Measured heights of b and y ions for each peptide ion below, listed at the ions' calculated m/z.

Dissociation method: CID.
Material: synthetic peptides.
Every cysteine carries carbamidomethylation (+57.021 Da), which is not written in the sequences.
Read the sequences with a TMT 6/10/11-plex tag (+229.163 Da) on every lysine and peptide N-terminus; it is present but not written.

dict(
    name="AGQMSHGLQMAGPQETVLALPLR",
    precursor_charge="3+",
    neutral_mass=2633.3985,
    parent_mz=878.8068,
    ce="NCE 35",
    masses=[385.26, 421.21, 449.72, 486.29, 498.34, 506.27, 569.38, 570.30, 617.33, 618.87, 635.82, 671.33, 682.46, 699.84, 704.36, 748.37, 781.53, 812.40, 841.42, 882.58, 897.50, 898.44, 927.45, 966.03, 976.98, 1009.55, 1011.52, 1033.52, 1069.04, 1125.58, 1139.58, 1230.65, 1236.73, 1270.62, 1293.75, 1341.66, 1364.79, 1398.68, 1495.73, 1623.79, 1793.99],
    heights=[22, 8, 32, 5, 17, 28, 21, 100, 10, 10, 69, 79, 29, 40, 15, 2, 10, 20, 21, 7, 1, 5, 13, 7, 24, 1, 29, 34, 62, 29, 11, 5, 43, 7, 70, 10, 31, 12, 11, 4, 1],
    assignment=["y3", "b6^2", "b7^2", "b3", "y4", "b8^2", "y5", "b9^2", "b4", "y11^2", "b10^2", "b11^2", "y6", "b12^2", "b5", "b13^2", "y7", "b14^2", "b6", "y8", "y17^2", "b7", "b16^2", "y18^2", "b17^2", "y19^2", "b8", "b18^2", "b19^2", "b20^2", "b9", "b22^2", "y11", "b10", "y12", "b11", "y13", "b12", "b13", "b14", "y17"]
)

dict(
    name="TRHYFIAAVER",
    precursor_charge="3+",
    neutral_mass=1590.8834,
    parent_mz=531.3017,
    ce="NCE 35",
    masses=[175.12, 244.16, 273.16, 304.16, 312.69, 329.70, 331.22, 394.22, 403.23, 467.76, 474.27, 487.32, 524.30, 545.30, 553.29, 559.82, 595.34, 624.38, 631.34, 644.87, 658.39, 709.39, 787.44, 805.46, 934.51, 968.52, 1105.58, 1189.67],
    heights=[23, 6, 3, 17, 6, 2, 3, 8, 5, 33, 19, 23, 16, 44, 15, 52, 62, 4, 16, 61, 40, 100, 3, 27, 2, 9, 5, 2],
    assignment=["y1", "b2^2", "y5^2", "y2", "b3^2", "y6^2", "b1", "b4^2", "y3", "b5^2", "y4", "b2", "b6^2", "y5", "y9^2", "b7^2", "b8^2", "b3", "y10^2", "b9^2", "y6", "b10^2", "b4", "y7", "b5", "y8", "y9", "b8"]
)

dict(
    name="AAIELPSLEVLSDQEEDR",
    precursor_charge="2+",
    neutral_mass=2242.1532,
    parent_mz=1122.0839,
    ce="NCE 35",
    masses=[372.24, 419.19, 485.33, 548.23, 614.37, 676.29, 727.46, 791.32, 824.51, 878.35, 911.54, 991.43, 1024.62, 1090.50, 1153.67, 1219.54, 1252.73, 1332.63, 1365.82, 1419.66, 1452.85, 1516.71, 1567.88, 1629.80, 1758.84, 1824.98, 1871.92, 1942.96, 1954.02],
    heights=[19, 3, 25, 1, 84, 27, 60, 5, 3, 12, 4, 9, 5, 17, 12, 10, 11, 4, 10, 7, 2, 100, 23, 22, 14, 2, 6, 6, 2],
    assignment=["b2", "y3", "b3", "y4", "b4", "y5", "b5", "y6", "b6", "y7", "b7", "y8", "b8", "y9", "b9", "y10", "b10", "y11", "b11", "y12", "b12", "y13", "b13", "y14", "y15", "b15", "y16", "y17", "b16"]
)

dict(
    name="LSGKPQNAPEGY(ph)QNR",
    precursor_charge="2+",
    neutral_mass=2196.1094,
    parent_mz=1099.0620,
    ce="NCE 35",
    masses=[343.25, 417.22, 430.29, 487.31, 660.25, 717.27, 740.93, 769.44, 844.57, 846.31, 855.91, 884.42, 890.96, 927.94, 941.62, 943.37, 954.98, 1012.01, 1014.40, 1069.68, 1128.45, 1183.72, 1254.76, 1256.51, 1351.81, 1353.56, 1480.85, 1537.87, 1710.82, 1767.84, 1780.90, 1854.87, 1908.96],
    heights=[3, 1, 5, 4, 2, 38, 1, 2, 100, 11, 2, 9, 1, 25, 3, 41, 3, 12, 23, 21, 9, 25, 46, 24, 3, 58, 29, 2, 2, 2, 1, 3, 1],
    assignment=["b1", "y3", "b2", "b3", "y4", "y5", "b10^2", "b11^2", "b4", "y6", "y12^2", "y13^2", "b12^2", "y14^2", "b5", "y7", "b13^2", "b14^2", "y8", "b6", "y9", "b7", "b8", "y10", "b9", "y11", "b10", "b11", "y12", "y13", "b12", "y14", "b13"]
)

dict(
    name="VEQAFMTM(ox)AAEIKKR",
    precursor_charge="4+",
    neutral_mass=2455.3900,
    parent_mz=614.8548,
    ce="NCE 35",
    masses=[334.91, 458.28, 501.86, 507.98, 551.66, 566.38, 586.34, 600.68, 601.90, 637.42, 657.38, 710.94, 761.46, 804.45, 826.98, 935.49],
    heights=[25, 12, 12, 25, 25, 25, 38, 25, 50, 62, 100, 38, 88, 75, 38, 25],
    assignment=["y4^3", "b2", "y4^2", "y9^3", "y10^3", "y5^2", "b3", "y11^3", "y6^2", "y7^2", "b4", "y8^2", "y9^2", "b5", "y10^2", "b6"]
)

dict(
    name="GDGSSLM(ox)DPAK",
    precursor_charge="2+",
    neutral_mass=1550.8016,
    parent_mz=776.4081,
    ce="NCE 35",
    masses=[376.28, 402.22, 447.31, 544.37, 546.27, 633.30, 659.39, 746.39, 893.42, 1006.54, 1008.45, 1150.60, 1176.54],
    heights=[13, 12, 2, 100, 3, 2, 3, 6, 2, 1, 65, 7, 2],
    assignment=["y1", "b2", "y2", "y3", "b4", "b5", "y4", "b6", "b7", "y7", "b8", "y9", "b10"]
)